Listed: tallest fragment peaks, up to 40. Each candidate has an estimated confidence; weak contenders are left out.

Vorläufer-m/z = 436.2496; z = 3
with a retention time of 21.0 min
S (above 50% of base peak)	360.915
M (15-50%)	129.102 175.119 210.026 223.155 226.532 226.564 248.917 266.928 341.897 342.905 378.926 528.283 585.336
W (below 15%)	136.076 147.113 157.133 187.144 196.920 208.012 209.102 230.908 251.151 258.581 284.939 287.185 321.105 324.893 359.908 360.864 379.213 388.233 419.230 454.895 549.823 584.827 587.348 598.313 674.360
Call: HAGILQDQLRR (0.90)
Mods: none | Intensity explained: 10% | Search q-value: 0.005 | Observed mass: 1305.727 Da | Order not fixed by the main ion series: G3-I4, L5-R10
Fragment annotation:
* 175.12 = y1
* 585.34 = y10++
* 549.82 = y9++
* 209.10 = b2
* 379.21 = b4

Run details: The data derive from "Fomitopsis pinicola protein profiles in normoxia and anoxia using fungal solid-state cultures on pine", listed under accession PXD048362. The sample comes from Fomitopsis pinicola. enzyme=trypsin. Instrument of acquisition: Orbitrap Exploris 480.